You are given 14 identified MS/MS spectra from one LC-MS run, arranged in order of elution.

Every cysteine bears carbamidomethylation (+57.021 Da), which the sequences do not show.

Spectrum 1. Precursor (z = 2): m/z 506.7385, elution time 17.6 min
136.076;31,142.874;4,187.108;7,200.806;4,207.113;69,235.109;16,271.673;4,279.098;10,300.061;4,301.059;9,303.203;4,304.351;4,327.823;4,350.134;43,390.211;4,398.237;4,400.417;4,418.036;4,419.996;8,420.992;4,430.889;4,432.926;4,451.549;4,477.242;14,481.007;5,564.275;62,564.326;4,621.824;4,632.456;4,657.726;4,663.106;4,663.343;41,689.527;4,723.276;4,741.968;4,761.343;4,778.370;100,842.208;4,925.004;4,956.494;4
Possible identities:
- AYDVSSQSR (confident)
Monoisotopic mass: 1011.4621 Da; Bond coverage: 5 of 8; Taxon: Dehalococcoides mccartyi
Fragment assignments:
* 136.076 = imm Y
* 187.108 = internal-VS
* 207.113 = a2
* 235.109 = b2
* 279.098 = internal-YD
* 350.134 = b3
* 390.211 = y3
* 477.242 = y4
* 564.275 = y5
* 663.343 = y6
* 761.343 = y7-NH3
* 778.370 = y7

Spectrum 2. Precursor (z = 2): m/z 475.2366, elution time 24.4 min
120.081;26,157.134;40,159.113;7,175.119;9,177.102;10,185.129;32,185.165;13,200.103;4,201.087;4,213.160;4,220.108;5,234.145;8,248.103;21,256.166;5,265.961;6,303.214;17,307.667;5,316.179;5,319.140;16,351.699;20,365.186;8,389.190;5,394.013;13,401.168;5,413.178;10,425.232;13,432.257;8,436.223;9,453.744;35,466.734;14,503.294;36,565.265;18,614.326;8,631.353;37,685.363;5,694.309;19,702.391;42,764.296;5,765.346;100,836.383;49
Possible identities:
- LAAEEAMSK (confident)
Monoisotopic mass: 948.4586 Da; Bond coverage: 7 of 8; Taxon: Dehalococcoides mccartyi
Fragment assignments:
* 157.134 = a2
* 185.129 = b2
* 201.087 = internal-AE
* 234.145 = y2
* 256.166 = b3
* 365.186 = y3
* 401.168 = internal-AAEE
* 436.223 = y4
* 565.265 = y5
* 694.309 = y6
* 765.346 = y7
* 836.383 = y8

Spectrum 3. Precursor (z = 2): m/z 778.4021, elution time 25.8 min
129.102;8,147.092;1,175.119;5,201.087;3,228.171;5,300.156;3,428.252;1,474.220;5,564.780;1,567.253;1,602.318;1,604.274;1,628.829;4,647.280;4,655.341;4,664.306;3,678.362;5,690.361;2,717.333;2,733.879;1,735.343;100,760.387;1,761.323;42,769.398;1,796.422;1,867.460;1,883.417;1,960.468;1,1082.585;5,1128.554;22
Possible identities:
- AEVKPAAEASKPAESA (confident)
Monoisotopic mass: 1554.7890 Da; Bond coverage: 10 of 15; Taxon: Dehalococcoides mccartyi
Fragment assignments:
* 201.087 = b2
* 300.156 = b3
* 428.252 = b4
* 474.220 = y5
* 564.780 = y12(2+)
* 602.318 = y6
* 628.829 = y13(2+)
* 678.362 = y14(2+)
* 690.361 = b14(2+)
* 733.879 = b15(2+)
* 760.387 = y8
* 769.398 = prec-H2O(2+)
* 796.422 = b8
* 867.460 = b9
* 960.468 = y10
* 1082.585 = b11
* 1128.554 = y12

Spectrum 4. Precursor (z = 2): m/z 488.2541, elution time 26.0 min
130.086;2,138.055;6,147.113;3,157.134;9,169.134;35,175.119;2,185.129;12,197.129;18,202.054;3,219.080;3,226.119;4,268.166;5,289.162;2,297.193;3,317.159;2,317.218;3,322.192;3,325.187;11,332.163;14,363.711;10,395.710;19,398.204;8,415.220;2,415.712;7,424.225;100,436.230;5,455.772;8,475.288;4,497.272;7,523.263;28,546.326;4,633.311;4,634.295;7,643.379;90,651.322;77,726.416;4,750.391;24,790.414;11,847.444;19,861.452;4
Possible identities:
- GAPVQSFNR (confident)
Monoisotopic mass: 974.4934 Da; Bond coverage: 7 of 8; Taxon: Dehalococcoides mccartyi
Fragment assignments:
* 169.134 = internal-PV-CO
* 175.119 = y1
* 197.129 = internal-PV
* 226.119 = b3
* 268.166 = internal-APV
* 289.162 = y2
* 297.193 = a4
* 317.159 = y5-H2O(2+)
* 325.187 = b4
* 415.220 = y7-H2O(2+)
* 415.712 = y7-NH3(2+)
* 424.225 = y7(2+)
* 436.230 = y3
* 523.263 = y4
* 633.311 = y5-H2O
* 634.295 = y5-NH3
* 651.322 = y5
* 750.391 = y6
* 847.444 = y7
Likely co-fragmented peptide: LAM(ox)PASAAVK (2+), giving y1 147.113, b2 185.129, y3 317.218, b3 332.163, y5 475.288, y6 546.326, y7 643.379, y8 790.414, y9 861.452

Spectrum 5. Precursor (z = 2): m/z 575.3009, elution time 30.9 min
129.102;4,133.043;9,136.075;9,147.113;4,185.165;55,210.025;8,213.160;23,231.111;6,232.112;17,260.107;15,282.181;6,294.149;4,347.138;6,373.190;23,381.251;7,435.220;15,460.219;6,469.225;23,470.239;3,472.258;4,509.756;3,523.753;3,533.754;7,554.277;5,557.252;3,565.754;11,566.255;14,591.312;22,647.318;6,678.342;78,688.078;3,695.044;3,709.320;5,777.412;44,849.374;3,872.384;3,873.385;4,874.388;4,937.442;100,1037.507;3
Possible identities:
- LVCVSGVSGSGK (confident)
Monoisotopic mass: 1148.5860 Da; Bond coverage: 6 of 11; Taxon: Dehalococcoides mccartyi
Fragment assignments:
* 129.102 = y1-H2O
* 133.043 = imm C(cam)
* 147.113 = y1
* 185.165 = a2
* 213.160 = b2
* 232.112 = internal-VC-CO
* 260.107 = internal-VC
* 347.138 = internal-CVS
* 373.190 = b3
* 435.220 = y5
* 460.219 = y10-H2O(2+)
* 469.225 = y10(2+)
* 472.258 = b4
* 509.756 = y11-H2O(2+)
* 591.312 = y7
* 678.342 = y8
* 777.412 = y9
* 937.442 = y10

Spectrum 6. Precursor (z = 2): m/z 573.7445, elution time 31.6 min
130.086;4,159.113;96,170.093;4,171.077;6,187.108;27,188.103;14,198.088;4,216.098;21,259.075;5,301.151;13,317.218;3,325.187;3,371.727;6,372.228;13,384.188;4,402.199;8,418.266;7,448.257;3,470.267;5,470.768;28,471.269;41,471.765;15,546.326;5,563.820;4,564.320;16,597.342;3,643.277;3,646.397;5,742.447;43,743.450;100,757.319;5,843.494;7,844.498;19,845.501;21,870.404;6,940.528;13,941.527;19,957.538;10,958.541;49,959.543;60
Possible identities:
- EM(ox)LNSM(ox)DFK (fairly confident)
Monoisotopic mass: 1145.4733 Da; Bond coverage: 3 of 8; Taxon: Dehalococcoides mccartyi
Fragment assignments:
* 130.086 = y1-NH3
* 259.075 = b2-H2O
* 643.277 = y5
* 757.319 = y6
* 870.404 = y7
Likely co-fragmented peptide: SVNTPVQTGIK (2+), giving b2 187.108, b3 301.151, y3 317.218, b4 402.199, y4 418.266, y5 546.326, y7 742.447, y8 843.494, y9 957.538

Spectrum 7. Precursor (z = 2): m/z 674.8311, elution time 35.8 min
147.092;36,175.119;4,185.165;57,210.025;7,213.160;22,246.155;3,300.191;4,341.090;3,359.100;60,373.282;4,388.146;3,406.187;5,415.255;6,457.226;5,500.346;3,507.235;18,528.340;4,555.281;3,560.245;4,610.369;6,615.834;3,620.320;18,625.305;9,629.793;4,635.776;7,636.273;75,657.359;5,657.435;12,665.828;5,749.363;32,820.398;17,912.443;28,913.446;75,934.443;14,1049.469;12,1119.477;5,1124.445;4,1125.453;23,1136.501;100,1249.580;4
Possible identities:
- VISDNAELTCAR (confident)
Monoisotopic mass: 1347.6453 Da; Bond coverage: 11 of 11; Taxon: Dehalococcoides mccartyi
Fragment assignments:
* 175.119 = y1
* 185.165 = a2
* 213.160 = b2
* 246.155 = y2
* 300.191 = b3
* 388.146 = internal-SDNA
* 406.187 = y3
* 507.235 = y4
* 560.245 = y10-NH3(2+)
* 620.320 = y5
* 665.828 = prec-H2O(2+)
* 749.363 = y6
* 820.398 = y7
* 934.443 = y8
* 1049.469 = y9
* 1119.477 = y10-NH3
* 1136.501 = y10
* 1249.580 = y11

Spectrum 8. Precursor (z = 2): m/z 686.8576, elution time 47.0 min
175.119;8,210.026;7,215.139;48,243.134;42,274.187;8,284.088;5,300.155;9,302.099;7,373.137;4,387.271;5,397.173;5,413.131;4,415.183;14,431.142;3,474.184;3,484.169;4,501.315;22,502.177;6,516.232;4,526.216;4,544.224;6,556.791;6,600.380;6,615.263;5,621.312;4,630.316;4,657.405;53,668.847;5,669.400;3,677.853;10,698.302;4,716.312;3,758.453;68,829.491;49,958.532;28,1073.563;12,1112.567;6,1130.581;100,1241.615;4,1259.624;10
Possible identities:
- LEGDEATGVNIVR (confident)
Monoisotopic mass: 1371.6994 Da; Bond coverage: 12 of 12; Taxon: Dehalococcoides mccartyi
Fragment assignments:
* 175.119 = y1
* 215.139 = a2
* 243.134 = b2
* 274.187 = y2
* 284.088 = internal-EGD-H2O
* 300.155 = b3
* 302.099 = internal-EGD
* 373.137 = internal-GDEA
* 387.271 = y3
* 397.173 = b4-H2O
* 415.183 = b4
* 431.142 = internal-EGDE
* 501.315 = y4
* 516.232 = a5
* 526.216 = b5-H2O
* 544.224 = b5
* 556.791 = y11-H2O(2+)
* 600.380 = y5
* 615.263 = b6
* 621.312 = y12-H2O(2+)
* 630.316 = y12(2+)
* 657.405 = y6
* 677.853 = prec-H2O(2+)
* 698.302 = b7-H2O
* 716.312 = b7
* 758.453 = y7
* 829.491 = y8
* 958.532 = y9
* 1073.563 = y10
* 1112.567 = y11-H2O
* 1130.581 = y11
* 1241.615 = y12-H2O
* 1259.624 = y12

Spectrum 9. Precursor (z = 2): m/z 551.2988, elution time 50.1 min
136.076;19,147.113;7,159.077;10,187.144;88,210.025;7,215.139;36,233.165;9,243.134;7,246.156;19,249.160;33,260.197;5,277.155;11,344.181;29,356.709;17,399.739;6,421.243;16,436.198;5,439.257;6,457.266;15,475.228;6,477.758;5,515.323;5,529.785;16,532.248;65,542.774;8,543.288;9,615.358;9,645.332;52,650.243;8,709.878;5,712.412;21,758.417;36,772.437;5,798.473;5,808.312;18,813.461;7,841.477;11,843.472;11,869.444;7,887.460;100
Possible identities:
- TIELLGNDAR (confident)
Monoisotopic mass: 1100.5826 Da; Bond coverage: 6 of 9; Taxon: Dehalococcoides mccartyi
Fragment assignments:
* 187.144 = a2
* 215.139 = b2
* 243.134 = internal-IE
* 246.156 = y2
* 344.181 = b3
* 439.257 = b4-H2O
* 457.266 = b4
* 475.228 = y4
* 532.248 = y5
* 645.332 = y6
* 758.417 = y7
* 869.444 = y8-H2O
* 887.460 = y8

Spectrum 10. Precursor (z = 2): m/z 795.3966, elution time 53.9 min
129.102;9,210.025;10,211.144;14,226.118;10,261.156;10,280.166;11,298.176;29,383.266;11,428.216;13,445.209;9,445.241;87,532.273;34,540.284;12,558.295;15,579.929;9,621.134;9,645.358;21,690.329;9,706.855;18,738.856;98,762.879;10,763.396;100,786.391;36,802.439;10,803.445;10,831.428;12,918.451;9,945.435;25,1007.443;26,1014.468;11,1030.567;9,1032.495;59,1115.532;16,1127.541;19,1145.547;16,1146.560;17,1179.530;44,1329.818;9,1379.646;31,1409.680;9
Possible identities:
- LPSLM(ox)GGSADLSPSNK (confident)
Monoisotopic mass: 1588.7767 Da; Bond coverage: 11 of 15; Taxon: Dehalococcoides mccartyi
Fragment assignments:
* 129.102 = y1-H2O
* 211.144 = b2
* 261.156 = y2
* 280.166 = b3-H2O
* 298.176 = b3
* 428.216 = y4-NH3
* 445.209 = internal-PSLM(ox)
* 445.241 = y4
* 532.273 = y5
* 540.284 = b5-H2O
* 558.295 = b5
* 645.358 = y6
* 690.329 = y14(2+)
* 706.855 = y15-CH4SO(2+)
* 738.856 = y15(2+)
* 763.396 = prec-CH4SO(2+)
* 786.391 = prec-H2O(2+)
* 831.428 = y8
* 918.451 = y9
* 945.435 = b10
* 1032.495 = y11
* 1115.532 = y12-CH4SO
* 1127.541 = b12-H2O
* 1145.547 = b12
* 1146.560 = b12 isotope
* 1179.530 = y12
* 1379.646 = y14

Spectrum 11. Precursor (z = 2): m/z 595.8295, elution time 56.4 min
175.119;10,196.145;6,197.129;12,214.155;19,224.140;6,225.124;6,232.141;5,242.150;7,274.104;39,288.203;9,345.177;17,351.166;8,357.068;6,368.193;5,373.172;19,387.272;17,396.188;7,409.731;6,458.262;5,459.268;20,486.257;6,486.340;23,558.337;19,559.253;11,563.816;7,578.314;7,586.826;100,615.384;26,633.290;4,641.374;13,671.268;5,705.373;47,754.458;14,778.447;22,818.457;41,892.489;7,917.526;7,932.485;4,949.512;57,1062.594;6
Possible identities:
- QLGNYEVVIR (confident)
Monoisotopic mass: 1189.6455 Da; Bond coverage: 9 of 9; Taxon: Dehalococcoides mccartyi
Fragment assignments:
* 175.119 = y1
* 214.155 = a2
* 224.140 = b2-H2O
* 225.124 = b2-NH3
* 242.150 = b2
* 288.203 = y2
* 387.272 = y3
* 396.188 = b4-NH3
* 486.340 = y4
* 559.253 = b5-NH3
* 586.826 = prec-H2O(2+)
* 615.384 = y5
* 778.447 = y6
* 892.489 = y7
* 932.485 = y8-NH3
* 949.512 = y8
* 1062.594 = y9
Likely co-fragmented peptide: TGDVIM(ox)VLNGR (2+), giving y2 232.141, b3 274.104, b4 373.172, y4 459.268, b5 486.257, y5 558.337, b6 633.290, y6 705.373, y7 818.457, y8 917.526

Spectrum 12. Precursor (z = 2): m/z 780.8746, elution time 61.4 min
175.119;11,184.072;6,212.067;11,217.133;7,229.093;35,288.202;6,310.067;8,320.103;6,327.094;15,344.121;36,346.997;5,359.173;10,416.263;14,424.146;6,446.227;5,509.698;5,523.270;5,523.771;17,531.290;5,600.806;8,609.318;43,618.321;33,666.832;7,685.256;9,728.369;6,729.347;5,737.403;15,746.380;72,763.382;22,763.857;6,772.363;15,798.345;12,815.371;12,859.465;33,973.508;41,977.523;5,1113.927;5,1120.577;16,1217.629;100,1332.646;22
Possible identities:
- NNDPFNIQSDQIR (confident)
Monoisotopic mass: 1559.7328 Da; Bond coverage: 11 of 12; Taxon: Dehalococcoides mccartyi
Fragment assignments:
* 175.119 = y1
* 212.067 = b2-NH3
* 229.093 = b2
* 288.202 = y2
* 327.094 = b3-NH3
* 344.121 = b3
* 359.173 = internal-PFN
* 416.263 = y3
* 424.146 = b4-NH3
* 531.290 = y4
* 600.806 = y10-NH3(2+)
* 609.318 = y10(2+)
* 618.321 = y5
* 666.832 = y11(2+)
* 685.256 = b6-NH3
* 728.369 = y6-H2O
* 729.347 = y6-NH3
* 746.380 = y6
* 772.363 = prec-NH3(2+)
* 798.345 = b7-NH3
* 815.371 = b7
* 859.465 = y7
* 973.508 = y8
* 1120.577 = y9
* 1217.629 = y10
* 1332.646 = y11

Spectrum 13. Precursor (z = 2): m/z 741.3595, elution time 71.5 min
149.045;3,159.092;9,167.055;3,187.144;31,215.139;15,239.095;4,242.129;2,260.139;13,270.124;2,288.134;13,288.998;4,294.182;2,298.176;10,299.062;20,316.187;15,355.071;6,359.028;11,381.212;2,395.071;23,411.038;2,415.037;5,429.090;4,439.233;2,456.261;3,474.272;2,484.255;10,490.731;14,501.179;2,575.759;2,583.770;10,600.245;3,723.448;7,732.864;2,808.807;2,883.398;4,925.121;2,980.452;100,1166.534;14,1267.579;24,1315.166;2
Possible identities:
- TITWPNCEVSFK (confident)
Monoisotopic mass: 1480.7021 Da; Bond coverage: 6 of 11
Fragment assignments:
* 159.092 = imm W
* 187.144 = a2
* 215.139 = b2
* 260.139 = internal-TW-CO
* 270.124 = internal-TW-H2O
* 288.134 = internal-TW
* 294.182 = y2
* 298.176 = b3-H2O
* 316.187 = b3
* 381.212 = y3
* 484.255 = b4-H2O
* 490.731 = y8(2+)
* 501.179 = internal-PNCE
* 583.770 = y9(2+)
* 600.245 = internal-PNCEV
* 883.398 = y7
* 980.452 = y8
* 1166.534 = y9
* 1267.579 = y10

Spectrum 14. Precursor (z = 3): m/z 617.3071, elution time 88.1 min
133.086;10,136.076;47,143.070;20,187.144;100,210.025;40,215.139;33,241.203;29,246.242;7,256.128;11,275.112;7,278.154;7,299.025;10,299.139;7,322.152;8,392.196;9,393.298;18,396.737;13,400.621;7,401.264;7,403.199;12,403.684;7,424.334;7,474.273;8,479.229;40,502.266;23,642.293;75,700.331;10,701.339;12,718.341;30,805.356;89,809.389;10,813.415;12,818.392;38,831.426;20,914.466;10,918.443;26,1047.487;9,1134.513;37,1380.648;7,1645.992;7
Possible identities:
- TLPGTFVSELYYSNMK (confident)
Monoisotopic mass: 1848.8968 Da; Bond coverage: 10 of 15; Taxon: Dehalococcoides mccartyi
Fragment assignments:
* 136.076 = imm Y
* 187.144 = a2
* 215.139 = b2
* 256.128 = internal-PGT
* 278.154 = y2
* 392.196 = y3
* 403.199 = internal-PGTF
* 479.229 = y4
* 502.266 = internal-PGTFV
* 642.293 = y5
* 805.356 = y6
* 809.389 = y14-H2O(2+)
* 818.392 = y14(2+)
* 914.466 = b9-H2O
* 918.443 = y7
* 1047.487 = y8
* 1134.513 = y9
* 1380.648 = y11

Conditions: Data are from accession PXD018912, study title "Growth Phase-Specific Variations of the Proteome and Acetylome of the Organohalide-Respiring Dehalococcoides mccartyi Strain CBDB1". Organism of origin: Dehalococcoides mccartyi CBDB1. The study examines how the proteome and the lysine acetylome of the organohalide-respiring bacterium Dehalococcoides mccartyi strain CBDB1 change across growth phases when it grows on 1,2,3-trichlorobenzene. Triplicate cultures were harvested in exponential and stationary phase. A second experiment also covered the inoculum and a control culture without electron acceptor, alongside transcript quantification of reductive dehalogenase genes. Urea lysis with freeze/thaw and sonication, DTT/IAA, trypsin digestion, C18 desalting; acetyl-lysine peptides enriched with PTMScan antibody beads; nanoLC C18 100 min gradient, Orbitrap Fusion or Q Exactive HF, HCD data-dependent acquisition. Recorded for this sample: strain: CBDB1; material: cells; medium: carbonate-buffered synthetic medium with acetate, hydrogen and 1,2,3-trichlorobenzene. Proteolysis: trypsin.